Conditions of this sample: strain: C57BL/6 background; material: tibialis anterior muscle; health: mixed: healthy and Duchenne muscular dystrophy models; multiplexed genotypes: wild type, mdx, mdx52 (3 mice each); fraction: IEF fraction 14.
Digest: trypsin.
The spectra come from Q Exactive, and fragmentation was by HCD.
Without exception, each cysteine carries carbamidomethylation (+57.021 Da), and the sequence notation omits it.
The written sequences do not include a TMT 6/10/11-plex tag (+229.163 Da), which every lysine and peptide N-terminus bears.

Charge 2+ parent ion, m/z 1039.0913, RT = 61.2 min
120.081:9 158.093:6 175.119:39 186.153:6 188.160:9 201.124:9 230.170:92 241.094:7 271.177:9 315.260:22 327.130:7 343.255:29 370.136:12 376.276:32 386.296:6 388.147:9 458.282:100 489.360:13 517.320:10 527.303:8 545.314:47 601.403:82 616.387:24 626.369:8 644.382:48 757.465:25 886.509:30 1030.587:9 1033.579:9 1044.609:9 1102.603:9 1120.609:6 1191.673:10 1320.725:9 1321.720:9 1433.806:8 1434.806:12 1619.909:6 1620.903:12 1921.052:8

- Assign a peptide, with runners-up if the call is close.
  LDSVIEFSIQDSLLIR (0.99)

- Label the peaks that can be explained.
  175.12 (y1) | 601.40 (y5) | 1044.61 (y9) | 1191.67 (y10) | 1320.73 (y11) | 1433.81 (y12) | 1619.91 (y14) | 343.26 (b1) | 458.28 (b2) | 545.31 (b3) | 644.38 (b4) | 757.47 (b5) | 886.51 (b6) | 1033.58 (b7) | 1120.61 (b8) | 158.09 (y1-NH3) | 271.18 (y2-NH3) | 527.30 (b3-H2O) | 626.37 (b4-H2O) | 1102.60 (b8-H2O) | 315.26 (a1) | 517.32 (a3) | 616.39 (a4) | 1030.59 (precursor-NH3++) | 201.12 (internal SI) | 120.08 (imm. F) | 230.17 (tag ion) | 1321.72 (y11 isotope) | 1434.81 (y12 isotope) | 1620.90 (y14 isotope)

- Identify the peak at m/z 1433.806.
  You are looking at y12 at m/z 1433.806, which corresponds to the last 12 residues (IEFSIQDSLLIR), charge 1+.